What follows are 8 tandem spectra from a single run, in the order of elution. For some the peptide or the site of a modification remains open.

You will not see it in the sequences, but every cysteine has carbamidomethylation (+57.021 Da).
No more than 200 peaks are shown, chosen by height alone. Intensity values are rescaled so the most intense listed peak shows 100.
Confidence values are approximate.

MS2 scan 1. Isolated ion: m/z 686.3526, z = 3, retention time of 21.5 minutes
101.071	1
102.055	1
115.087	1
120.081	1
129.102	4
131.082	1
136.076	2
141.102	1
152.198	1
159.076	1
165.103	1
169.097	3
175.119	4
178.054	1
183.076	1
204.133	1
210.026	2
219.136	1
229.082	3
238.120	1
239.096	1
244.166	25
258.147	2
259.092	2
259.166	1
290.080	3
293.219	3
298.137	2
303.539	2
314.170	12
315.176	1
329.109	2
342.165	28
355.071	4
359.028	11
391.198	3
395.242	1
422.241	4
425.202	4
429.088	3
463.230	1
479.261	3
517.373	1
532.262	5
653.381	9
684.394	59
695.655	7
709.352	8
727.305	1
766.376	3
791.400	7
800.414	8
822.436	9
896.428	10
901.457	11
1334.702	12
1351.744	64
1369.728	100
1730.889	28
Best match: SAPASYEPPVSLSASGRPQR
Confidence: 0.90
Mass error: +1.1 ppm
Share of listed intensity explained: 27%
Bond coverage: 6 of 19
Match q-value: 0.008
Measured neutral mass: 2056.036 Da
Residues the ladder does not order: S1-A2, Y6-E7, P8-Q19
Peak labels:
- 1351.744: y13
- 1730.889: y16
- 1334.702: y13-NH3
- 901.457: y17^2+
- 822.436: y15^2+
- 175.119: y1
- 136.076: imm(Y)
- 238.120: b3-H2O
- 102.055: imm(E)
- 159.076: b2
- 101.071: imm(Q)
- 131.082: a2

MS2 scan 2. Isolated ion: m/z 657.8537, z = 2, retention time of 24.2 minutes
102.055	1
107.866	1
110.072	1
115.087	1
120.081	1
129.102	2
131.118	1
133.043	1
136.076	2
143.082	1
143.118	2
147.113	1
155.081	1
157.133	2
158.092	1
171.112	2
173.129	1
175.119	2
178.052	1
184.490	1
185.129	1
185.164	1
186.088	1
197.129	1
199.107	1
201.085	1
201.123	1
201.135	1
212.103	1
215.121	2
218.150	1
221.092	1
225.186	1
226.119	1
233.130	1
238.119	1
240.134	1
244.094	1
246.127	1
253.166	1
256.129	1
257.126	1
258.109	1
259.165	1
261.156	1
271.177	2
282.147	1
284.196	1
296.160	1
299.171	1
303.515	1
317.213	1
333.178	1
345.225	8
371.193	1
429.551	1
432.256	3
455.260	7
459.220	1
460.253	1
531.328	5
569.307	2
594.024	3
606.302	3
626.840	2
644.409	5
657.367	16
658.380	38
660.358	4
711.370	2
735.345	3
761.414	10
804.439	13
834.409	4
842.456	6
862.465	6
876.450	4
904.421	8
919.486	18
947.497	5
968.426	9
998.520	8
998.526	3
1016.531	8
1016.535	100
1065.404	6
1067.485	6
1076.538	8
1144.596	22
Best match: AVGAPGTTSLDGLR
Confidence: 0.99
Mass error: -0.8 ppm
Share of listed intensity explained: 48%
Bond coverage: 8 of 13
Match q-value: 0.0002
Measured neutral mass: 1313.693 Da
Residues the ladder does not order: A1-V2, G3-A4, T8-L10, G12-L13
Peak labels:
- 1016.535: y10
- 1144.596: y12
- 919.486: y9
- 761.414: y7
- 345.225: y3
- 862.465: y8
- 998.526: y10-H2O
- 271.177: y2-NH3
- 175.119: y1
- 171.112: b2
- 143.118: a2
- 256.129: int(PGT)
- 299.171: b4
- 460.253: y4
- 155.081: int(PG)
- 201.123: int(SL)
- 226.119: int(GAP)
- 173.129: int(SL-CO)
- 158.092: y1-NH3
- 238.119: int(PGT-H2O)

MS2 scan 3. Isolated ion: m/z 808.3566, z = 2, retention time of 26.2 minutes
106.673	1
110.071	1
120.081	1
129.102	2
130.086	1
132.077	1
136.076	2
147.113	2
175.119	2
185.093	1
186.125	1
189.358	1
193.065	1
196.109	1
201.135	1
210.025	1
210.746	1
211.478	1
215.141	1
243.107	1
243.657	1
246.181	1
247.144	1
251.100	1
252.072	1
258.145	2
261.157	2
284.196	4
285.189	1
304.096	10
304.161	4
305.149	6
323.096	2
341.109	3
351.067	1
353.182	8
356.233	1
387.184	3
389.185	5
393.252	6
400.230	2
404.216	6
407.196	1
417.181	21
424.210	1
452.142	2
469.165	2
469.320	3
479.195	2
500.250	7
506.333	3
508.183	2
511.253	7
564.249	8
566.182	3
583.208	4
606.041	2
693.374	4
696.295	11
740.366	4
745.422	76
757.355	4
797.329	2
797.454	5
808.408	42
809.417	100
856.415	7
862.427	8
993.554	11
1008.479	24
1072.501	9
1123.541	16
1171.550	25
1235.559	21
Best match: (pyro)-QDNQNLYM(ox)VSYNK
Confidence: 0.90
Mass error: +0.1 ppm
Share of listed intensity explained: 11%
Bond coverage: 8 of 12
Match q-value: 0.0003
Measured neutral mass: 1614.699 Da
Residues the ladder does not order: Q1-N3, M8-V9, S10-Y11
Peak labels:
- 696.295: b6
- 511.253: y4
- 856.415: y7-CH4SO
- 757.355: y6
- 583.208: b5
- 341.109: b3
- 566.182: b5-NH3
- 452.142: b4-NH3
- 469.165: b4
- 129.102: y1-H2O
- 136.076: imm(Y)
- 261.157: y2
- 323.096: b3-H2O
- 147.113: y1
- 407.196: y3-NH3
- 130.086: y1-NH3

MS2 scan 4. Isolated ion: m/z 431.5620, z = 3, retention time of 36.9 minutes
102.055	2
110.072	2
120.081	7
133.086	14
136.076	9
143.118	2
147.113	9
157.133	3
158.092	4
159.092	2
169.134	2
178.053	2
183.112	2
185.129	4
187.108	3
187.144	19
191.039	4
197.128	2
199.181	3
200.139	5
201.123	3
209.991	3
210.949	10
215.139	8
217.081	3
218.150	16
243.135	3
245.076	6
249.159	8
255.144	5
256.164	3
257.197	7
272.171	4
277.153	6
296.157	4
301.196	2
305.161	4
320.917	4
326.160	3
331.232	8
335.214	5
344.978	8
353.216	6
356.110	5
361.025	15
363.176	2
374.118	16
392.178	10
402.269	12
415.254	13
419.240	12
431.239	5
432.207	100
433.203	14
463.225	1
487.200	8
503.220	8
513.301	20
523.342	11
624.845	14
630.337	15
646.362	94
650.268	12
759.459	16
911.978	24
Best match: LYDEELQAIAK
Confidence: 0.99
Mass error: -1.4 ppm
Share of listed intensity explained: 24%
Bond coverage: 7 of 10
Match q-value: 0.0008
Measured neutral mass: 1291.664 Da
Residues the ladder does not order: L1-Y2, L6-Q7
Peak labels:
- 513.301: y5-NH3
- 374.118: int(DEE)
- 218.150: y2
- 650.268: b5
- 402.269: y4
- 392.178: b3
- 136.076: imm(Y)
- 147.113: y1
- 249.159: a2
- 503.220: b4-H2O
- 487.200: int(DEEL)
- 331.232: y3
- 277.153: b2
- 200.139: y2-H2O
- 356.110: int(DEE-H2O)
- 256.164: int(AIA)
- 201.123: y2-NH3
- 102.055: imm(E)

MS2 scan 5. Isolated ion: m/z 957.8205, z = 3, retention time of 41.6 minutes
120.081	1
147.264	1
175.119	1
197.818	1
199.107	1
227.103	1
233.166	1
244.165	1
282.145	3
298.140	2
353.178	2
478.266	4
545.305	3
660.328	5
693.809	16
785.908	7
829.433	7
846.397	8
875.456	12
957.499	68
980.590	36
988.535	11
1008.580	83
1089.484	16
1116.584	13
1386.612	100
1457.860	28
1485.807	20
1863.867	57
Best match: LRVTIEGPAAPPSPVPEANEADDEAVAR
Confidence: 0.90
Mass error: -0.5 ppm
Share of listed intensity explained: 67%
Bond coverage: 7 of 27
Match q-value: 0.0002
Measured neutral mass: 2870.440 Da
Residues the ladder does not order: L1-A10, P11-V15, P16-A18, N19-E20, A21-D22, E24-A27
Peak labels:
- 1386.612: y13
- 1008.580: b10
- 1863.867: y18
- 980.590: a10
- 1089.484: y10
- 693.809: y13^2+
- 846.397: y8
- 660.328: y6
- 478.266: int(PPSPV)
- 545.305: y5
- 282.145: int(PPS)
- 298.140: int(PEA)
- 227.103: int(PE)
- 175.119: y1
- 199.107: int(PE-CO)

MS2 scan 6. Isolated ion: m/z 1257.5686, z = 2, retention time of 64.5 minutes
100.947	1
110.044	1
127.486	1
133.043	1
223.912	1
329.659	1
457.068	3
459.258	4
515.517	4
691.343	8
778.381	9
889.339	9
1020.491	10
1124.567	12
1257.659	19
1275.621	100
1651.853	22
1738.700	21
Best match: GLCSNFLCDATPGTEISMTGPTGK
Confidence: 0.60
Measured neutral mass: 2513.123 Da
Peak labels:
- 1275.621: y13
- 1020.491: y10
- 778.381: y8
- 691.343: y7
- 459.258: y5
- 133.043: imm(C(cam))

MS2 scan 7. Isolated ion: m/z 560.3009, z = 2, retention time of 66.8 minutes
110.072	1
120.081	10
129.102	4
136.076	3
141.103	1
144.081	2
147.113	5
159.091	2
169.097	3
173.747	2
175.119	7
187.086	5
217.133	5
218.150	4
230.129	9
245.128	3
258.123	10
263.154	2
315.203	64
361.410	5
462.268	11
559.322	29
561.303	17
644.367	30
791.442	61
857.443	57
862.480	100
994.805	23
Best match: AWAFGLGLER
Confidence: 0.90
Mass error: -0.0 ppm
Share of listed intensity explained: 49%
Bond coverage: 4 of 9
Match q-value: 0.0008
Measured neutral mass: 1118.587 Da
Residues the ladder does not order: A1-W2, G5-E9
Peak labels:
- 862.480: y8
- 791.442: y7
- 644.367: y6
- 120.081: imm(F)
- 258.123: b2
- 230.129: a2
- 175.119: y1
- 159.091: imm(W)

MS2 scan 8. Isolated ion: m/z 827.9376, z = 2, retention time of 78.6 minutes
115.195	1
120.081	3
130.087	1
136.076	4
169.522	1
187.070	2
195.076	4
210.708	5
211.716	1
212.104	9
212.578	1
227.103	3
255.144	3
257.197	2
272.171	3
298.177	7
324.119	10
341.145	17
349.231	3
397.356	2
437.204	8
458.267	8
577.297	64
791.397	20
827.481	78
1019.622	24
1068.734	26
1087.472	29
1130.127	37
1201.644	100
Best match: NPELPSLLVDPDFAK
Confidence: 0.90
Mass error: -0.4 ppm
Share of listed intensity explained: 51%
Bond coverage: 5 of 14
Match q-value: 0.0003
Measured neutral mass: 1653.861 Da
Residues the ladder does not order: N1-P2, P5-L8, V9-D10, P11-K15
Peak labels:
- 1201.644: y11
- 577.297: y5
- 791.397: y7
- 341.145: b3
- 324.119: b3-NH3
- 212.104: b2
- 437.204: b4-NH3
- 298.177: int(LPS)
- 195.076: b2-NH3
- 227.103: int(PE)
- 120.081: imm(F)
- 130.087: y1-NH3

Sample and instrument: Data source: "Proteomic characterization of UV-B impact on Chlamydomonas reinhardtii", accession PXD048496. Derived from Chlamydomonas reinhardtii. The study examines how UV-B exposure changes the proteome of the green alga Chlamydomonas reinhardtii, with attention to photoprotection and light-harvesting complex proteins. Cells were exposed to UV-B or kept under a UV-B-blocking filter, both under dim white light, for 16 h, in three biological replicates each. Recorded for this sample: material: cells, membrane-enriched pellet; treatment: UV-B; time: 16 h; medium: High Salt Medium. enzyme=trypsin. Instrument: Q Exactive HF.